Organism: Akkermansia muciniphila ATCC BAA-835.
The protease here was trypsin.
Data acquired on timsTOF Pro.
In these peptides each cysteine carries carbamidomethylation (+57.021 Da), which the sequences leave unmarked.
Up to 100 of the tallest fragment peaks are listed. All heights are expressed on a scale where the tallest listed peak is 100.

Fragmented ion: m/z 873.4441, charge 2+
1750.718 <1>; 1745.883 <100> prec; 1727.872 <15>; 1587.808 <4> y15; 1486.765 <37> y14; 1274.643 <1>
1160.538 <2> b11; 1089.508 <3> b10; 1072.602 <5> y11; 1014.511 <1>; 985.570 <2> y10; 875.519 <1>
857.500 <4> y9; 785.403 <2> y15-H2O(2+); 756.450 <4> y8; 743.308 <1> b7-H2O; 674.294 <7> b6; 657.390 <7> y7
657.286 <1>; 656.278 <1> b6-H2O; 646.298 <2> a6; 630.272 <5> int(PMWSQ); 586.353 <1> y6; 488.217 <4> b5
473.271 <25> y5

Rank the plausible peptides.
TGTPMWSQTVAIPASAK
Estimated probability: 0.99

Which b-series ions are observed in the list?
b5, b6, b10 and b11.

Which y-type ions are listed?
y5, y6, y7, y8, y9, y10, y11, y14 and y15.

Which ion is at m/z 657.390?
m/z 657.390 is y7: the last 7 residues (AIPASAK), charge 1+.

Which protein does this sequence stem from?
Molecular chaperone (Amuc_1789, B2UMQ1), residues 139 to 155.